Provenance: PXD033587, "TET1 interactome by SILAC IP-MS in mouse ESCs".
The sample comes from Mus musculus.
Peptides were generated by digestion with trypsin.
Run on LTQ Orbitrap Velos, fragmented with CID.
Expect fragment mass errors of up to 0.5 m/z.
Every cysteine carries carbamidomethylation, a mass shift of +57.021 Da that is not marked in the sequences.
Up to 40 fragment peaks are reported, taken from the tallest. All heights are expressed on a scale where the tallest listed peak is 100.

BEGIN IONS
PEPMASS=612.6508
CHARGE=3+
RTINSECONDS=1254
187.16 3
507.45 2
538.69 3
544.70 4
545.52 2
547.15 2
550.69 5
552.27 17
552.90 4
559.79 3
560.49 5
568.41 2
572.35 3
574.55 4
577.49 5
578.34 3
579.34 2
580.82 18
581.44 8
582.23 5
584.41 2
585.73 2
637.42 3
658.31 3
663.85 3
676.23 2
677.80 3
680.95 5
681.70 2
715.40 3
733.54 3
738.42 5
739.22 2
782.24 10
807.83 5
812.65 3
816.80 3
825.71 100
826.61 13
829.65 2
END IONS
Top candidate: SVSSDSLGPPR(+10)PVSTSSR(+10)
ID confidence: confident, 99%
Other contenders: n/a
Mods: a heavy SILAC label on R11 and a heavy SILAC label on R18; Molecular formula: C62[13C]12H126N16[15N]8O29; Matched intensity: 61%; From protein: Calmodulin-regulated spectrin-associated protein 3 (Camsap3, Q80VC9); Residues the ladder does not order: S1-V2, P9-R18
Fragment annotation: 187.16 (b2), 552.27 (y10^2), 580.82 (y11^2), 637.42 (y12^2), 658.31 (b7-18), 676.23 (b7), 680.95 (y13^2), 715.40 (b8-18), 738.42 (y14^2), 782.24 (y15^2), 825.71 (y16^2)